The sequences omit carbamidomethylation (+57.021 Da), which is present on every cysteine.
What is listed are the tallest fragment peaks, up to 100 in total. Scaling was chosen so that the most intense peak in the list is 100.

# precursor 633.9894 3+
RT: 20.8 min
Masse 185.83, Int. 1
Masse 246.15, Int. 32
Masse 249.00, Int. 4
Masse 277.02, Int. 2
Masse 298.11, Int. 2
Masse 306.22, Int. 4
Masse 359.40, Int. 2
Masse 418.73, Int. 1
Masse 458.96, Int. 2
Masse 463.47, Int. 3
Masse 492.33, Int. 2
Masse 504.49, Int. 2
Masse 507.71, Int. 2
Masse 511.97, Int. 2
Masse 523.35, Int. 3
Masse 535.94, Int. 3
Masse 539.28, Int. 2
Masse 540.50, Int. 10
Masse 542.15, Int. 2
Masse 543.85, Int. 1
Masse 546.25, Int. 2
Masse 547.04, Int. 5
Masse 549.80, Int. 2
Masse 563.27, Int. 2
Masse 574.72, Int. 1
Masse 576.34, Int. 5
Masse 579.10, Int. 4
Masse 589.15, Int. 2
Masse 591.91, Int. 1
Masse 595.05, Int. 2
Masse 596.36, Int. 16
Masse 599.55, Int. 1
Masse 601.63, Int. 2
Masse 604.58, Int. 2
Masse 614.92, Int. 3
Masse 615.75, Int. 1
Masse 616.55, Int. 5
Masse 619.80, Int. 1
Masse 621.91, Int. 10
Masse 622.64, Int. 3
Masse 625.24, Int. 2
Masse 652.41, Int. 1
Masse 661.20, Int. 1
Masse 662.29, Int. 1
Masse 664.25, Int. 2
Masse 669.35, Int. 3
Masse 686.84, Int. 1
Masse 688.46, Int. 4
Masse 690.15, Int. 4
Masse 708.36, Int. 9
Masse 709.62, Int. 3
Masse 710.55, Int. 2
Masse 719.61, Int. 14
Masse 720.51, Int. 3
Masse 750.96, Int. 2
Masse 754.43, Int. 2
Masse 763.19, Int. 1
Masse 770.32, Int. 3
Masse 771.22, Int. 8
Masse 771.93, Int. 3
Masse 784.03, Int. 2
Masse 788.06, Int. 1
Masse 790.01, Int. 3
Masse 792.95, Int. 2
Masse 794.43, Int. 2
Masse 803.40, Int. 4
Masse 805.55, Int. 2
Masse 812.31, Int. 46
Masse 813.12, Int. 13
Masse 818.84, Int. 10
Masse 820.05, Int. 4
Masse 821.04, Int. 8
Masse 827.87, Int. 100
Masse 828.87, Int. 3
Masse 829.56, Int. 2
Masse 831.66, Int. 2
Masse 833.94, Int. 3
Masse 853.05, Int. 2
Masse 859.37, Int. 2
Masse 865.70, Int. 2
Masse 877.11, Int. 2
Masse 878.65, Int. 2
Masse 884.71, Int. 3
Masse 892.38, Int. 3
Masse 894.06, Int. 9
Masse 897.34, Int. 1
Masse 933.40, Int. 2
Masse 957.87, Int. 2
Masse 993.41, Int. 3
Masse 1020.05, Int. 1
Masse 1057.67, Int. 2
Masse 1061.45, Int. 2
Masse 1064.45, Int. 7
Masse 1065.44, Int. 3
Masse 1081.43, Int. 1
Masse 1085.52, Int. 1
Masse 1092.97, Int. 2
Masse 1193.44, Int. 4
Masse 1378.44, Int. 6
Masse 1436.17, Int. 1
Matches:
  IYGKTEEATAKEAFDAR (prob. 99%)
Modified residues: none
Formula: C83H130N22O29
Calculated mass: 1898.9374 Da
Mass error: +4.7 ppm
Intensity explained: 54%
Bonds covered: 12 of 16
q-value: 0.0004
Species: Trichococcus patagoniensis
Residues the ladder does not order: G3-K4, A13-F14, A16-R17
Assigned peaks: [(246.15, "y2"), (249.00, "a2"), (306.22, "a3"), (540.50, "y10 2+"), (579.10, "y5"), (669.35, "y12 2+"), (708.36, "y6"), (719.61, "y13 2+"), (770.32, "b14 2+"), (812.31, "y15 2+"), (818.84, "b15-H2O 2+"), (827.87, "b15 2+"), (892.38, "b8"), (894.06, "y16 2+"), (993.41, "b9"), (1064.45, "b10"), (1065.44, "b10 isotope")]

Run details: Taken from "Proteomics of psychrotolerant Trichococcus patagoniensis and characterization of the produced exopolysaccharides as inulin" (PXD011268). The sample was taken from Trichococcus patagoniensis. The sample: strain: DSM 18806T; material: cells; treatment: growth at 0 °C; extract: French press lysate, in-gel tryptic digest; fraction: gel slice b. Digest: trypsin. Setup: LTQ Orbitrap, CID. The fragment scans are low resolution (about ±0.5 m/z).